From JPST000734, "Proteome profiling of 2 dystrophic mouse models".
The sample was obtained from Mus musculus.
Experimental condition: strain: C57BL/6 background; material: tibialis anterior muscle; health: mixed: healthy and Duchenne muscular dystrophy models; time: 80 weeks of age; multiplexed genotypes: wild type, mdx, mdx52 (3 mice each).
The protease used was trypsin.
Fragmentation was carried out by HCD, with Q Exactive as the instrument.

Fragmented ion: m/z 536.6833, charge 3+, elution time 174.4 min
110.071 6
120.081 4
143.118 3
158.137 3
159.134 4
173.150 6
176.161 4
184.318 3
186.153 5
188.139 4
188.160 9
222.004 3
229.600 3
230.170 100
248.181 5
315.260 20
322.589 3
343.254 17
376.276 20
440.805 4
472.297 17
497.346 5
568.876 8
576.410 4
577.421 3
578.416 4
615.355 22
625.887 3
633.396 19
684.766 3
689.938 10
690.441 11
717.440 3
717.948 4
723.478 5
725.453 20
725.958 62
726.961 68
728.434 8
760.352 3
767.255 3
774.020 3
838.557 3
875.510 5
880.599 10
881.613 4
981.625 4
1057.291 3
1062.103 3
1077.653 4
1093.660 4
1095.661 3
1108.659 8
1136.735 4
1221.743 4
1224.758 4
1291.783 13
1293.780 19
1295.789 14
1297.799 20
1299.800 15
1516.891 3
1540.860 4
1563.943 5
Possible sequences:
1) [TMT6plex]-IEE[Methyl]IFK[TMT6plex]K[TMT6plex] (90%)
Formula: C68[13C]12H133N12[15N]3O18
Error: +0.9 ppm
Backbone bonds with an ion: 6 of 6
Organism: Mus musculus
Annotated peaks:
- immonium F, 120.08
- whole tag, 230.17
- a1, 315.26
- b1, 343.25
- y1, 376.28
- y3 2+, 440.81
- b2, 472.30
- y4 2+, 497.35
- y5 2+, 568.88
- b3, 615.36
- y6 2+, 633.40
- b4, 728.43
- b5, 875.51
- y3, 880.60
- y3 13C, 881.61
- y5, 1136.74